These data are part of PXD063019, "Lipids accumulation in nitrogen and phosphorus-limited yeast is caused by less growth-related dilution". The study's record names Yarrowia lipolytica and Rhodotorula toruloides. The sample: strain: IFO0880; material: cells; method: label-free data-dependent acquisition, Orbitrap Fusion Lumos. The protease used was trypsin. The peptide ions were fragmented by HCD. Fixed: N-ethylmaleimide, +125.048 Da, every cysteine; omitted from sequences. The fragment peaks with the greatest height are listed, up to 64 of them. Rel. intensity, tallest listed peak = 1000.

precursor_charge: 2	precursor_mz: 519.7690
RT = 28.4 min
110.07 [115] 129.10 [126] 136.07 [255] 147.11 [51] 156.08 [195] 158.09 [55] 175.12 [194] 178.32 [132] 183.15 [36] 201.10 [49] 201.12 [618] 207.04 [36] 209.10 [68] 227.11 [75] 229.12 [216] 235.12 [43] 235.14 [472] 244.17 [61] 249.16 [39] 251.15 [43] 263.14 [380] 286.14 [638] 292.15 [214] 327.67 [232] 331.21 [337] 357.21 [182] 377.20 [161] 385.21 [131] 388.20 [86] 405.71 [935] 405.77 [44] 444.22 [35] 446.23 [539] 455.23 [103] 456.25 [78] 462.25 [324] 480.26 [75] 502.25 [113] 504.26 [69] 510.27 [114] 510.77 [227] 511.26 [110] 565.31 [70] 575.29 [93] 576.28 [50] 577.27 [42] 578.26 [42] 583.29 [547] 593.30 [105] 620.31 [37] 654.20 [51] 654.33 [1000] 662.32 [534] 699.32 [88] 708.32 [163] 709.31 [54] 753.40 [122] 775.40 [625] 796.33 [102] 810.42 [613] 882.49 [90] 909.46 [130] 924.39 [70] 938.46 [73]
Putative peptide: DLGVAHN(deam)GVR (0.99)
PTMs: deamidation on N7
Formula: C43H71N15O15
Calculated mass: 1037.5254 Da
Matched intensity: 63%
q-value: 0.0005
Order not shown by the fragments: G8-V9
Assigned peaks: immonium H 110.07, y(1)-NH3 158.09, y(1) 175.12, a(2) 201.12, internal-AH 209.10, b(2) 229.12, b(3) 286.14, y(5)++ 292.15, y(6)++ 327.67, y(3) 331.21, a(4) 357.21, y(7)++ 377.20, b(4) 385.21, y(8)++ 405.71, y(4) 446.23, b(5) 456.25, y(9)++ 462.25, prec-H2O++ 510.77, a(6) 565.31, b(6)-H2O 575.29, y(5) 583.29, b(6) 593.30, y(6) 654.33, b(7) 708.32, y(7) 753.40, y(8) 810.42